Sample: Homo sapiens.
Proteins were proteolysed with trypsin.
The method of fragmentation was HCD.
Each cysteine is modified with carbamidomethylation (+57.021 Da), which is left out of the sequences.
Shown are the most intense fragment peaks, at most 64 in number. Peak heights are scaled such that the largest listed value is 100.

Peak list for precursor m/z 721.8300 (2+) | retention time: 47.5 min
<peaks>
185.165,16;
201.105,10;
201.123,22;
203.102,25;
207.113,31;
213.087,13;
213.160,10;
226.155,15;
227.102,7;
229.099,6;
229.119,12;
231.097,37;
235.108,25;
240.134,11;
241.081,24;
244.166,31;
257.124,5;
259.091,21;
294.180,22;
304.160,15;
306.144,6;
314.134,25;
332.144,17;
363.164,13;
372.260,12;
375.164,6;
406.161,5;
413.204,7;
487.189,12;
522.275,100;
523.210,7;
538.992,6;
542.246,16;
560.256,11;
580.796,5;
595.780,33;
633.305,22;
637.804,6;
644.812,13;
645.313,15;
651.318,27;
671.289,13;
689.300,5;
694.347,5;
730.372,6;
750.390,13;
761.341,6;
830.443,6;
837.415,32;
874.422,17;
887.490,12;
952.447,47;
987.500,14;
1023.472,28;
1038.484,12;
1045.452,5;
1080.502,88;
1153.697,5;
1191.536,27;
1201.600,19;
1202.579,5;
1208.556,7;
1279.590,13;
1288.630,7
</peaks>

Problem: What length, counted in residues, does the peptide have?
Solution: The peptide is 13 residues long.

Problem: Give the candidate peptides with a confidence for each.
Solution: YAQGADSVEPMFK (confidence 90%)

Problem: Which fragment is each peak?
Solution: internal PM-CO = 201.105, internal VE-CO = 201.123, a2 = 207.113, internal EP = 227.102, internal PM = 229.099, internal VE = 229.119, b2 = 235.108, internal AQG = 257.124, y2 = 294.180, b3 = 363.164, internal SVEP = 413.204, y4 = 522.275, y11-H2O^2 = 595.780, y5-H2O = 633.305, y5 = 651.318, y6 = 750.390, y7 = 837.415, y8 = 952.447, y9 = 1023.472, y10 = 1080.502, y11-NH3 = 1191.536, y11 = 1208.556, y12 = 1279.590

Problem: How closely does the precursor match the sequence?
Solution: The calculated m/z is 721.8347, so the error is -6.5 ppm.

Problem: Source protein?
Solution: Protein argonaute-4 (AGO4, Q9HCK5), residues 486 to 498.

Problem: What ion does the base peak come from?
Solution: The peak at m/z 522.275 is the ion y4, which here means the last 4 residues (PMFK), charge 1+.